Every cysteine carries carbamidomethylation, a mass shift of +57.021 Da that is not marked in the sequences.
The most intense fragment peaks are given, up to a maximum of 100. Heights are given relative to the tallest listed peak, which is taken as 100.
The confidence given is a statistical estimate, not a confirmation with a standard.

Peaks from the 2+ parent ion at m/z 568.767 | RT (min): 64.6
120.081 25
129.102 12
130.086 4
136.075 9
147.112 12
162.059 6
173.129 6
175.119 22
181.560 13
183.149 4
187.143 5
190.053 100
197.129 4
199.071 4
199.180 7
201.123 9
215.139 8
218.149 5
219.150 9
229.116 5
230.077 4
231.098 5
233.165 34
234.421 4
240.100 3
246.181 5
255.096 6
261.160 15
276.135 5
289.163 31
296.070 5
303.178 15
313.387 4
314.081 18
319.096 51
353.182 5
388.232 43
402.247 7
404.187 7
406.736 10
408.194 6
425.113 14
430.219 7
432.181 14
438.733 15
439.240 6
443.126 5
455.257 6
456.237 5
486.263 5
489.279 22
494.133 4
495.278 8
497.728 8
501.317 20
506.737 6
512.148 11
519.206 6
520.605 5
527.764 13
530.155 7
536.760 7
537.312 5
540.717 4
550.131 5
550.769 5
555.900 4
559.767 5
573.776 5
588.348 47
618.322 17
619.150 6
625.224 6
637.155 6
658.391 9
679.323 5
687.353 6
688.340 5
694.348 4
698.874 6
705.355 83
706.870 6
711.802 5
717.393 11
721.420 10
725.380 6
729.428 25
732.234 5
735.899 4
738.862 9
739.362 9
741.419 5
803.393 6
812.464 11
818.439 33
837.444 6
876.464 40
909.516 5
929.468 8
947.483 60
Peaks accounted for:
m/z 175.119: y1 +R
m/z 303.178: y2 +Q
m/z 402.247: y3 +V
m/z 489.279: y4 +S
m/z 618.322: y5 +E
m/z 705.355: y6 +S
m/z 353.182: y6^2
m/z 818.439: y7 +L
m/z 947.483: y8 +E
m/z 190.053: b1 +(+42.01)-M(+15.99)
m/z 319.096: b2 +E
m/z 432.181: b3 +L
m/z 929.468: y8-H2O
m/z 255.096: b2-CH4SO
m/z 162.059: a1
m/z 404.187: a3
m/z 559.767: parent-H2O^2
Interpretation: (+42.01)-M(+15.99)ELSESVQR (confidence 0.99)
Chemical formula: C45H77N13O19S; Theoretical neutral mass: 1135.5179 Da; Backbone bonds with an ion: 8 of 8; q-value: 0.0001; From protein: COMM domain-containing protein 3 (Commd3, Q63829); Taxon: Mus musculus; Stretches of unproven order: none

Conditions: Material from Mus musculus was analysed. Conditions of this sample: strain: immortalized bone-marrow-derived macrophages (iBMDM); material: cells; genotype: wild type; treatment: Pam3CSK4 priming then transfected Kdo2-lipid A (double stimulation); time: 6 h priming then 24 h transfection. Proteins were cut into peptides with trypsin. Fragmentation was carried out by HCD, with LTQ Orbitrap Elite as the instrument.